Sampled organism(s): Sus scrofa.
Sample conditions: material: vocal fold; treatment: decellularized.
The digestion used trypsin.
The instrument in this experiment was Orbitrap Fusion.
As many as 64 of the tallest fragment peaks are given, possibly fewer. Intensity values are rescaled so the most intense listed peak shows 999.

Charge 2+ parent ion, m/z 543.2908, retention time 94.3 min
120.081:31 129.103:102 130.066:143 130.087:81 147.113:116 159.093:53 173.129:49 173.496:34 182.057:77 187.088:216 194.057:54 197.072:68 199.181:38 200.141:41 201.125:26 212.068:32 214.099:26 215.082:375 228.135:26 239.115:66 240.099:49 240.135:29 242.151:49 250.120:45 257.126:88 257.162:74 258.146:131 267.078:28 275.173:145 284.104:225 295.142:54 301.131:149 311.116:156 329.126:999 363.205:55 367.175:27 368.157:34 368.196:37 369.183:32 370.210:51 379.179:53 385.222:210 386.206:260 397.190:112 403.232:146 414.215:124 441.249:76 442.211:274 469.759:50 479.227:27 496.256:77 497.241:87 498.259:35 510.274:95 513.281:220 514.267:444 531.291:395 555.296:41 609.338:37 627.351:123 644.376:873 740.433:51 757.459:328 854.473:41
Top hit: [+27.9949]-WNLLQQQK [90%]
Elemental formula: C49H76N14O14 | Theoretical neutral mass: 1084.5665 Da | Share of listed intensity explained: 77% | Bonds covered: 7 of 7 | Precursor neutral mass: 1084.567 Da | Stretches of unproven order: none
Fragment ions: 129.103 (y1-18); 130.087 (y1-17); 147.113 (y1); 159.093 (imm W); 187.088 (a1); 200.141 (internal NL-28); 215.082 (b1); 228.135 (internal NL); 242.151 (internal LQ); 257.126 (internal QQ); 257.162 (y2-18); 258.146 (y2-17); 275.173 (y2); 301.131 (a2); 311.116 (b2-18); 329.126 (b2); 370.210 (internal LQQ); 385.222 (y3-18); 386.206 (y3-17); 403.232 (y3); 414.215 (a3); 442.211 (b3); 513.281 (y4-18); 514.267 (y4-17); 531.291 (y4); 555.296 (b4); 627.351 (y5-17); 644.376 (y5); 740.433 (y6-17); 757.459 (y6); 854.473 (y7-17)